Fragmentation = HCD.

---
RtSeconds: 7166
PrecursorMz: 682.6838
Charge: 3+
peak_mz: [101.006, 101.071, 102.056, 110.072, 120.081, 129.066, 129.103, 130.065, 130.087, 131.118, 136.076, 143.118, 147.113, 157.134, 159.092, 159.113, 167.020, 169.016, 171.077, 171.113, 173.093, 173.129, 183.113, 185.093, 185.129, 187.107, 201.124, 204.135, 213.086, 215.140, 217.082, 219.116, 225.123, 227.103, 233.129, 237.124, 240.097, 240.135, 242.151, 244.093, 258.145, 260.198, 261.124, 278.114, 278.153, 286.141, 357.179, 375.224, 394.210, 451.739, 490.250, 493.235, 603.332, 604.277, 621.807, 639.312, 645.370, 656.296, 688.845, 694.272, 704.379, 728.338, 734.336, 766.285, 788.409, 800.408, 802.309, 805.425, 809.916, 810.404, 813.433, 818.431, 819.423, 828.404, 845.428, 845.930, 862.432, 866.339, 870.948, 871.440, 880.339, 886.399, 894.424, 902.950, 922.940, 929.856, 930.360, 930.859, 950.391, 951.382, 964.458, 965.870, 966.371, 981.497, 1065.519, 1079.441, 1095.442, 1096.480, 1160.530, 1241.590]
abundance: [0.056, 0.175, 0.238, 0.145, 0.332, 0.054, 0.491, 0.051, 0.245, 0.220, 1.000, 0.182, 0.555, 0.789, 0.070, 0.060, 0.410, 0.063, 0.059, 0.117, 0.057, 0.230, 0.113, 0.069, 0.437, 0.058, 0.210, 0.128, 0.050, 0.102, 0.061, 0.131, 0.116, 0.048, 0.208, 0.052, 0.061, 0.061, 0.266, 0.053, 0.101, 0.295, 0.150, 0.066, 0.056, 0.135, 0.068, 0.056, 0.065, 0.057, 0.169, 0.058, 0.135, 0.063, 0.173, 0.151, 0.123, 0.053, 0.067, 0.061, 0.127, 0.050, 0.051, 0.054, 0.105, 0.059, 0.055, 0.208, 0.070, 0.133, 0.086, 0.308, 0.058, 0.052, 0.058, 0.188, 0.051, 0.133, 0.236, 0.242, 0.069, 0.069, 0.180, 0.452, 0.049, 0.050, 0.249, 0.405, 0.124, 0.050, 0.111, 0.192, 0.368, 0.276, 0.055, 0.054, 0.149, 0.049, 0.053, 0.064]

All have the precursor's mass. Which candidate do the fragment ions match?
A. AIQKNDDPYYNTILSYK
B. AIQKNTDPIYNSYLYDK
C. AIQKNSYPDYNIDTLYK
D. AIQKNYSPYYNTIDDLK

AIQKNYSPYYNTIDDLK, candidate D. Tally of matched b and y ions: 3 for A, 2 for B, 5 for C and 13 for D.

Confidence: very strong, 99%
Ions assigned:
immonium Y: 136.08
a2: 157.13
y1: 147.11
y1-H2O: 129.10
b2: 185.13
y7: 818.43
y2: 260.20
y8: 981.50
y1-NH3: 130.09
b7: 805.43
immonium Q: 101.07
y4: 490.25
y5: 603.33
y6: 704.38
y8-NH3: 964.46
b7-NH3: 788.41
b7-H2O^2+: 394.21
y10: 1241.59
y7-H2O: 800.41
b8^2+: 451.74
y3: 375.22
b9: 1065.52
y11-NH3^2+: 656.30
y15-NH3^2+: 922.94